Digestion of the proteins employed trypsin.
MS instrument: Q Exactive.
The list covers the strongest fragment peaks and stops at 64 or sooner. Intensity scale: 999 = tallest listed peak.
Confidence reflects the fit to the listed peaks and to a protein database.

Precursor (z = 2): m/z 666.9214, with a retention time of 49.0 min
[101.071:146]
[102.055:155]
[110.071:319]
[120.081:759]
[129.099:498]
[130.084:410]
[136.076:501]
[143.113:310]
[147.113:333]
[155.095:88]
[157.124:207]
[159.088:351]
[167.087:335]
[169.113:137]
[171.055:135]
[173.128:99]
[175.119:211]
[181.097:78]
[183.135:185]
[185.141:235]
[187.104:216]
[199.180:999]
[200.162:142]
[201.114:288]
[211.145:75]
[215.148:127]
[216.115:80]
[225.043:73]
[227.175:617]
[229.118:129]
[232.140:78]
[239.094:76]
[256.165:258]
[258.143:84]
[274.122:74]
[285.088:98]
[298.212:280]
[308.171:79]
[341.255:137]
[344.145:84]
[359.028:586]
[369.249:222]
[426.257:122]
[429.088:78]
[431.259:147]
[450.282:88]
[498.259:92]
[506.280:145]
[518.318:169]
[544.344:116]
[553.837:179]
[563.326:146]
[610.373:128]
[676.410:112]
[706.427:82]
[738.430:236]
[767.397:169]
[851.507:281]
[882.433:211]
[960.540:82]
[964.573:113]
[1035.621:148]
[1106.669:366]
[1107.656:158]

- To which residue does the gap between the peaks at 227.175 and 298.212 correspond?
  A difference of 71.037 is observed; it matches alanine (A), residue mass 71.037.

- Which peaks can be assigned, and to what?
  147.113 y1 +K, 431.259 y4 +GNL, 544.344 y5 +L, 738.430 y6 +H(cam), 851.507 y7 +L, 426.257 y7(2+), 1035.621 y9 +AI, 518.318 y9(2+), 1106.669 y10 +A, 553.837 y10(2+), 610.373 y11(2+) +L, 227.175 b2 +IL, 298.212 b3 +A, 369.249 b4 +A, 199.180 a2, 341.255 a4, 256.165 int LAA, 110.071 H immonium

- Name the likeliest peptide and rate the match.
  * ILAAILH(cam)LGNLK (confidence 90%)

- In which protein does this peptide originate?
  Unconventional myosin-Id (MYO1D, O94832), residues 270 to 281.

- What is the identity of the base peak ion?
  The ion a2 accounts for m/z 199.180: the first 2 residues (IL), charge 1+, minus CO.